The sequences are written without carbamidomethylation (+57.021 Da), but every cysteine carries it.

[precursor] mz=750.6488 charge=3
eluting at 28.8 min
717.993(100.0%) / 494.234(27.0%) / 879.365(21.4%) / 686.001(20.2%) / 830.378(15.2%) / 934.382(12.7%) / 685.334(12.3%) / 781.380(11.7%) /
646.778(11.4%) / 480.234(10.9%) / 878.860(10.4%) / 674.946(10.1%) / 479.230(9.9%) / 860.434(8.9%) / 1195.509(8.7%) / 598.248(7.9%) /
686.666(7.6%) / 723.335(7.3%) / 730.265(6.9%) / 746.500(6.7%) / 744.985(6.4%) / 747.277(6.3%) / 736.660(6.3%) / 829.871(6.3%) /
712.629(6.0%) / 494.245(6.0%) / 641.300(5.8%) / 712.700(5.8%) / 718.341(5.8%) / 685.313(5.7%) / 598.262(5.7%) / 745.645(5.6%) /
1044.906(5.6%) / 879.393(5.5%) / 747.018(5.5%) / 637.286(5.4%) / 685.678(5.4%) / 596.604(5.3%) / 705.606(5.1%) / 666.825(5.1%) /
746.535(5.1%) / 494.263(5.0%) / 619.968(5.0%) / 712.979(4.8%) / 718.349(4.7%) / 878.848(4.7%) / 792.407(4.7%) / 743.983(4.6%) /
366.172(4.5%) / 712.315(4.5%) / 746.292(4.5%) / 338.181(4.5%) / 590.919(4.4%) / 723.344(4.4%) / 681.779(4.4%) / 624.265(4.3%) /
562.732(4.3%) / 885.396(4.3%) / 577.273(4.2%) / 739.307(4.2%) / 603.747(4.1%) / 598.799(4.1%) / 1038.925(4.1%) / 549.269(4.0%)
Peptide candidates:
1. DLHQPSLS[Phospho]PAS[Phospho]PHSQGFER (prob. 0.50)
2. DLHQPS[Phospho]LSPAS[Phospho]PHSQGFER (prob. 0.40)
Positional isomers that this scan does not fully resolve.
Organism: Homo sapiens
Precursor neutral mass: 2248.925 Da
Assignments, taking the likeliest candidate:
mz,ion
717.993,precursor-H3PO4+++
494.234,b4
879.365,y15++ 13C
934.382,y16-NH3++
646.778,y11++
878.860,y15++
479.230,y8++
860.434,b8-H3PO4
1195.509,y10
598.248,y10++
730.265,y12++
744.985,precursor-NH3+++
829.871,y15-H3PO4++
598.262,b11-H3PO4++
366.172,b3
338.181,a3
723.344,y6
562.732,y9++
549.269,y10-H3PO4++

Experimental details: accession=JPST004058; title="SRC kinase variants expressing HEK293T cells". This one is from Homo sapiens. Experimental condition: strain: HEK293T; material: cell lysate; extract: TiO2 phosphopeptide enrichment. Protease: trypsin.